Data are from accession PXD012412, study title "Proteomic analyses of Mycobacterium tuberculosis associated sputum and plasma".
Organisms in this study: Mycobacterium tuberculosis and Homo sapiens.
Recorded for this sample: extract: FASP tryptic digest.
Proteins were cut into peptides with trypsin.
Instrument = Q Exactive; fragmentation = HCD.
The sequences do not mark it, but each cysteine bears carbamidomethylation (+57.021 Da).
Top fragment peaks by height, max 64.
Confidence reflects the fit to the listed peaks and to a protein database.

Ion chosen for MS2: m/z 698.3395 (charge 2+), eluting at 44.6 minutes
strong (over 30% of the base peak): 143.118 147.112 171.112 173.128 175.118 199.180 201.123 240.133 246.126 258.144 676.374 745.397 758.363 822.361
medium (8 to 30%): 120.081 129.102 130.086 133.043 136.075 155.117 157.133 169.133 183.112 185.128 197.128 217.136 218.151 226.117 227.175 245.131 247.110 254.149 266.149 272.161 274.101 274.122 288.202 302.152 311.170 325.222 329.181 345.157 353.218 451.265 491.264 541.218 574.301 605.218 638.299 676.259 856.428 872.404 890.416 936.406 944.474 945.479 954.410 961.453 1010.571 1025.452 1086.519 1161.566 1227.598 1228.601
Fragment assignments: y1 (147.11); y2 (218.15); y4 (491.26); y5 (638.30); y7 (954.41); y8 (1025.45); b2 (171.11); b3 (258.14); y1-H2O (129.10); y1-NH3 (130.09); y2-NH3 (201.12); y5-CH4SO (574.30); y7-CH4SO (890.42); y8-CH4SO (961.45); y10-CH4SO (1161.57); b3-H2O (240.13); b4-H2O (353.22); a2 (143.12); internal-SLA-H2O (254.15); internal-SLA (272.16); internal-CLA (345.16); imm C(cam) (133.04)
Best hit: GISLANW(ox)M(ox)CLAK
Certainty: moderate
Observed mass: 1394.664 Da